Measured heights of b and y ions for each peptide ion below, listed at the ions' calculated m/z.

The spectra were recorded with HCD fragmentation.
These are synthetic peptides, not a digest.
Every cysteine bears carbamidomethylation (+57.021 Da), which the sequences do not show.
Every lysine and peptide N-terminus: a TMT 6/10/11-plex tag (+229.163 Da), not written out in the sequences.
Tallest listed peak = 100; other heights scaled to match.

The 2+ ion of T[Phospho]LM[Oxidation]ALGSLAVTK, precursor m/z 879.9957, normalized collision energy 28
376.276 / 40 "y1"
411.184 / 74 "b1"
477.323 / 72 "y2"
509.329 / 5 "y8^2+"
524.268 / 18 "b2"
576.392 / 38 "y3"
647.429 / 45 "y4"
671.304 / 27 "b3"
742.341 / 18 "b4"
760.513 / 19 "y5"
855.425 / 30 "b5"
904.567 / 100 "y7"
912.446 / 10 "b6"
1017.651 / 33 "y8"
1088.688 / 38 "y9"
1112.562 / 5 "b8"
1183.599 / 9 "b9"
1235.723 / 12 "y10"
1282.668 / 8 "b10"
1348.807 / 33 "y11"

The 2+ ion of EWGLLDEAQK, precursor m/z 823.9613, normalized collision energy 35
359.213 / 100 "b1"
376.276 / 57 "y1"
504.334 / 24 "y2"
545.292 / 27 "b2"
575.371 / 31 "y3"
602.314 / 37 "b3"
704.414 / 39 "y4"
715.398 / 32 "b4"
819.441 / 22 "y5"
828.482 / 15 "b5"
932.525 / 15 "y6"
943.509 / 30 "b6"
1045.609 / 6 "y7"
1072.551 / 12 "b7"
1102.631 / 11 "y8"
1143.588 / 6 "b8"
1271.647 / 5 "b9"
1288.710 / 9 "y9"

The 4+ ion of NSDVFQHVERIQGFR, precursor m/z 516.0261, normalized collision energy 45
175.119 / 22 "y1"
322.187 / 1 "y2"
344.213 / 9 "b1"
379.209 / 6 "y3"
381.212 / 2 "y9^3+"
388.730 / 5 "y6^2+"
431.245 / 12 "b2"
453.251 / 5 "y7^2+"
502.785 / 13 "y8^2+"
507.267 / 6 "y4"
546.272 / 100 "b3"
571.315 / 9 "y9^2+"
620.352 / 8 "y5"
635.344 / 4 "y10^2+"
645.341 / 19 "b4"
708.878 / 2 "y11^2+"
792.409 / 5 "b5"
870.455 / 1 "b13^2+"
920.468 / 3 "b6"

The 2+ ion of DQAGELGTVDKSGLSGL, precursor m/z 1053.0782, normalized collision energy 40
132.102 / 1 "y1"
189.123 / 2 "y2"
276.155 / 2 "y3"
345.197 / 100 "b1"
473.256 / 72 "b2"
544.293 / 42 "b3"
601.314 / 37 "b4"
730.357 / 93 "b5"
786.935 / 13 "b11^2+"
816.954 / 5 "y15^2+"
830.451 / 14 "b12^2+"
843.441 / 37 "b6"
858.962 / 26 "b13^2+"
890.551 / 59 "y7"
900.462 / 27 "b7"
915.504 / 9 "b14^2+"
959.020 / 4 "b15^2+"
1001.510 / 24 "b8"
1005.578 / 22 "y8"
1100.578 / 14 "b9"
1104.646 / 10 "y9"
1205.694 / 7 "y10"
1215.605 / 51 "b10"
1262.715 / 20 "y11"
1375.799 / 9 "y12"
1561.864 / 6 "y14"
1572.863 / 1 "b11"
1632.901 / 2 "y15"
1760.959 / 2 "y16"

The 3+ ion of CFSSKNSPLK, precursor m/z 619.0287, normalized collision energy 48
376.276 / 100 "y1"
390.201 / 81 "b1"
489.360 / 21 "y2"
534.799 / 7 "b5^2+"
537.269 / 24 "b2"
586.413 / 59 "y3"
591.821 / 16 "b6^2+"
624.301 / 28 "b3"
635.337 / 7 "b7^2+"
673.445 / 24 "y4"
711.333 / 14 "b4"
787.488 / 12 "y5"

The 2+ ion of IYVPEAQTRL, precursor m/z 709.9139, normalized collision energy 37
288.203 / 6 "y2"
343.254 / 85 "b1"
389.251 / 5 "y3"
407.725 / 2 "y7^2+"
457.259 / 1 "y8^2+"
506.318 / 90 "b2"
517.309 / 3 "y4"
588.346 / 45 "y5"
605.386 / 100 "b3"
644.367 / 14 "b9^2+"
717.389 / 2 "y6"
814.442 / 70 "y7"
831.481 / 32 "b5"
902.518 / 16 "b6"
913.510 / 19 "y8"
1030.577 / 6 "b7"
1076.573 / 57 "y9"
1131.625 / 2 "b8"

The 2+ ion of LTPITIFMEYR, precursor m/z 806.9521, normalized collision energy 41
175.119 / 49 "y1"
338.182 / 63 "y2"
343.254 / 100 "b1"
444.302 / 41 "b2"
598.265 / 6 "y4"
654.439 / 15 "b4"
745.334 / 12 "y5"
755.486 / 29 "b5"
858.418 / 5 "y6"
868.570 / 15 "b6"
959.466 / 10 "y7"
1015.639 / 9 "b7"
1072.550 / 4 "y8"
1169.602 / 39 "y9"
1270.650 / 10 "y10"

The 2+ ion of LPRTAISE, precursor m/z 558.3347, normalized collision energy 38
148.060 / 33 "y1"
235.092 / 100 "y2"
343.254 / 94 "b1"
348.177 / 5 "y3"
349.232 / 17 "b4^2+"
384.750 / 37 "b5^2+"
440.307 / 3 "b2"
441.292 / 35 "b6^2+"
484.808 / 44 "b7^2+"
596.408 / 2 "b3"
676.362 / 2 "y6"
768.493 / 7 "b5"
773.415 / 89 "y7"
881.577 / 6 "b6"

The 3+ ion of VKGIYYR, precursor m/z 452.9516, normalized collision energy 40
175.119 / 100 "y1"
329.239 / 10 "b1"
338.182 / 8 "y2"
343.752 / 4 "b2^2+"
372.263 / 32 "b3^2+"
428.805 / 44 "b4^2+"
501.246 / 9 "y3"
510.336 / 17 "b5^2+"
514.808 / 13 "y6^2+"
614.330 / 3 "y4"
671.351 / 13 "y5"
743.518 / 2 "b3"

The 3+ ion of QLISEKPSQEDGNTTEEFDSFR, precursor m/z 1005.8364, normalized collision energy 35
120.081 / 9 "imm. F"
175.119 / 37 "y1"
322.187 / 10 "y2"
358.229 / 79 "b1"
409.219 / 100 "y3"
471.313 / 64 "b2"
524.246 / 8 "y4"
579.368 / 37 "b6^2+"
584.397 / 36 "b3"
627.895 / 4 "b7^2+"
671.315 / 13 "y5"
671.429 / 15 "b4"
735.440 / 5 "b9^2+"
799.961 / 10 "b10^2+"
800.357 / 12 "y6"
857.475 / 36 "b11^2+"
943.007 / 12 "b13^2+"
1030.448 / 14 "y8"
1108.519 / 18 "y17^2+"
1131.495 / 12 "y9"
1157.729 / 10 "b6"
1173.097 / 7 "b17^2+"
1216.556 / 14 "y19^2+"
1273.098 / 7 "y20^2+"
1302.560 / 87 "y11"
1329.640 / 8 "y21^2+"
1417.587 / 19 "y12"
1421.195 / 6 "b21^2+"
1546.629 / 6 "y13"
1761.720 / 6 "y15"
1858.773 / 29 "y16"

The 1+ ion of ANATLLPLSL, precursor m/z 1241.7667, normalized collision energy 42
219.134 / 2 "y2"
301.207 / 30 "b1"
415.250 / 50 "b2"
429.271 / 1 "y4"
486.287 / 68 "b3"
587.335 / 100 "b4"
700.419 / 20 "b5"
813.503 / 3 "b6"

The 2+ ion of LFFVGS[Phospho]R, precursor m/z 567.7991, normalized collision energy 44
175.119 / 22 "y1"
343.254 / 69 "b1"
490.323 / 100 "b2"
637.391 / 86 "b3"
736.460 / 19 "b4"
793.481 / 5 "b5"

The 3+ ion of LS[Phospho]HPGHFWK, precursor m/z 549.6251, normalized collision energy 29
324.159 / 1 "b3^2+"
343.254 / 3 "b1"
355.215 / 2 "y3^2+"
372.686 / 1 "b4^2+"
376.276 / 20 "y1"
401.197 / 3 "b5^2+"
423.745 / 34 "y4^2+"
452.256 / 4 "y5^2+"
469.726 / 28 "b6^2+"
500.782 / 100 "y6^2+"
510.253 / 4 "b2"
543.260 / 18 "b7^2+"
562.355 / 61 "y2"
569.311 / 10 "y7^2+"
636.300 / 2 "b8^2+"
647.312 / 5 "b3"
709.423 / 43 "y3"
801.386 / 5 "b5"
846.482 / 3 "y4"
903.504 / 3 "y5"
938.445 / 1 "b6"
1000.557 / 1 "y6"